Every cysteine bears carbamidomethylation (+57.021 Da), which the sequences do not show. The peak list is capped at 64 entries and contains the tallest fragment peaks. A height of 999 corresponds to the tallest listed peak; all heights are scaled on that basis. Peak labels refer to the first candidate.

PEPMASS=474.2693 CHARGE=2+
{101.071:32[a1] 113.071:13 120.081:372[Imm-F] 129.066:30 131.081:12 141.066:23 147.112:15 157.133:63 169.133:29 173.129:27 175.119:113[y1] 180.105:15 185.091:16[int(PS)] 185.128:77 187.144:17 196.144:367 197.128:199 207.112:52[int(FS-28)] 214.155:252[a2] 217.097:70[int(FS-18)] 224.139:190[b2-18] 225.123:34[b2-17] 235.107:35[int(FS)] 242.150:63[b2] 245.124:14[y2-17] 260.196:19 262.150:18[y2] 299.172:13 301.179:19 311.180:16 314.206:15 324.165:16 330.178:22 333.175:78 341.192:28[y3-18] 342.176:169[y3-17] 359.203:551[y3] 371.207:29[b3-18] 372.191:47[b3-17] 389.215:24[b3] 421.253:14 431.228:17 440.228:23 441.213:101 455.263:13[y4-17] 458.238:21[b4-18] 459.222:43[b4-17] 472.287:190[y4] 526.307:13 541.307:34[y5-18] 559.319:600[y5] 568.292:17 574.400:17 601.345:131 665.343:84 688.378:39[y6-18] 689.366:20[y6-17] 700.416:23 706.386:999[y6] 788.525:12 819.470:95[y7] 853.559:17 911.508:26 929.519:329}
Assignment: QLFSLPSR
Conf.: 0.99
Explained intensity: 69%
Backbone bonds with an ion: 7 of 7
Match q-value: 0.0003
Precursor neutral mass: 946.524 Da
Residues whose order the peaks leave open: none

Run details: Recorded for this sample: material: cells. The protease here was trypsin. Instrument for these spectra: Orbitrap Fusion Lumos.